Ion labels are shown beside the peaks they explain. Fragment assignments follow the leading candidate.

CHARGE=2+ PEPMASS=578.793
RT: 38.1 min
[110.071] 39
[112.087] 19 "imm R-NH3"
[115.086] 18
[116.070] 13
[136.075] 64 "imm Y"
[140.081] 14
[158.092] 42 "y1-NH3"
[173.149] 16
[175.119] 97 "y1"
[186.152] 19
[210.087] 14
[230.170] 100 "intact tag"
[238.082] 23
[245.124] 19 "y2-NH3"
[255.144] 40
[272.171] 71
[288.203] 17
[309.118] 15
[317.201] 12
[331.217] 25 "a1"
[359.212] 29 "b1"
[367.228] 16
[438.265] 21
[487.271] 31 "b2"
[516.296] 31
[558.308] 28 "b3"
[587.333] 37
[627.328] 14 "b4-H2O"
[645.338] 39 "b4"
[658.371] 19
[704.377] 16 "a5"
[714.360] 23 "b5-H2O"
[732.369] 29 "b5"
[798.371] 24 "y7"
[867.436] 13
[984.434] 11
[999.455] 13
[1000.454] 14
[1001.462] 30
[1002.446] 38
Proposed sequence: (tmt)-EQASSYSR
Chance of being right: 0.99
Mods: a TMT 6/10/11-plex tag on the N-terminus | Elemental formula: C45[13C]4H78N13[15N]O18 | Calculated mass: 1155.5723 Da | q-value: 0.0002 | Precursor neutral mass: 1155.571 Da | Order taken from the database: Y6-S7

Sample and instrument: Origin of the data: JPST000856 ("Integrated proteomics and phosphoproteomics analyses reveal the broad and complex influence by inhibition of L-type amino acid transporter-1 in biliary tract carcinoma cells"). Sample organism: Homo sapiens. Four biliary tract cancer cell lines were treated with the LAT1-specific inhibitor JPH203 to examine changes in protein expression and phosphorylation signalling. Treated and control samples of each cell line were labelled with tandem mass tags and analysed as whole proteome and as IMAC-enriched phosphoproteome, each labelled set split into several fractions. The sample: strain: KKU-055; material: biliary tract cancer cells; extract: whole proteome. Protease for the digest: trypsin. Measured on Q Exactive.